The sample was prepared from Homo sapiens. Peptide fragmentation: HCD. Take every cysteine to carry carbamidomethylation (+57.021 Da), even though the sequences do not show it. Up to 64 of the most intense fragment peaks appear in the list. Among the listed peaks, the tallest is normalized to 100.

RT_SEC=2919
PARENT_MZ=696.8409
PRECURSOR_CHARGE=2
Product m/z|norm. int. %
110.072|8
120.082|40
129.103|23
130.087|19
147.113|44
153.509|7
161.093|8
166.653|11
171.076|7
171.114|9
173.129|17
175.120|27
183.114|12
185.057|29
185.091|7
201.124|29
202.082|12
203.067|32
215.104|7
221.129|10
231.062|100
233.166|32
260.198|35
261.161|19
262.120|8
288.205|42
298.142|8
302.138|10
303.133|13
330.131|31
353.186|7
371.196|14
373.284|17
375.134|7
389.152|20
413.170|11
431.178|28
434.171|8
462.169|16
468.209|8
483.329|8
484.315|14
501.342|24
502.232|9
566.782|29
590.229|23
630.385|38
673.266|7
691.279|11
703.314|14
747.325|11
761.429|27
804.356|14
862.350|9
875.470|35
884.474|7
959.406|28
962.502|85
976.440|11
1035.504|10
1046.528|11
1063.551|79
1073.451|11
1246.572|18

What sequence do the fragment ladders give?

The precursor appears at m/z 696.8409 with charge 2+; its neutral mass is 1391.667 Da.

y ions: C-terminus first, starting mass water plus a proton (19.018):
y1 147.113: +128.095 = K
y2 260.198: +113.085 = L/I
y3 373.284: +113.086 = L/I
y4 501.342: +128.058 = Q
y5 630.385: +129.043 = E
y6 761.429: +131.044 = M
y7 875.470: +114.041 = N
y8 962.502: +87.032 = S
y9 1063.551: +101.049 = T
Going from the last y ion to the whole peptide (MH+): 329.12 = a gap, not read here

b ions: N-terminus first, starting mass one proton (1.007):
b2 231.062: +230.055 = a mass that would fit D + D
b3 330.131: +99.069 = V
b4 431.178: +101.047 = T
b 1246.572: +815.394 = a gap, not read here
MH+ - H2O - last b ion: 128.09 = K

Combined: [230.055 Da]VTSNMEQLLK. These steps give only the mass of each gap. Any L could be I.

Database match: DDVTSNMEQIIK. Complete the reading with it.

230.055 = DD (calculated 230.054)
Whole peptide: calculated 1391.660 Da, measured 1391.667.

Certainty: confident
Annotated peaks:
- y1-H2O, 129.103
- y1-NH3, 130.087
- y1, 147.113
- internal-VT-CO, 173.129
- internal-VT-H2O, 183.114
- internal-VT, 201.124
- internal-SN, 202.082
- a2, 203.067
- internal-DV, 215.104
- b2, 231.062
- y2, 260.198
- a3, 302.138
- internal-TSN, 303.133
- b3, 330.131
- internal-EQI-H2O, 353.186
- internal-EQI, 371.196
- y3, 373.284
- internal-NME, 375.134
- internal-MEQ, 389.152
- b4-H2O, 413.170
- b4, 431.178
- internal-TSNM, 434.171
- internal-SNME, 462.169
- y4-H2O, 483.329
- y4-NH3, 484.315
- y4, 501.342
- internal-MEQI, 502.232
- y5, 630.385
- y6, 761.429
- y7, 875.470
- y8, 962.502
- y9-NH3, 1046.528
- y9, 1063.551
- b11, 1246.572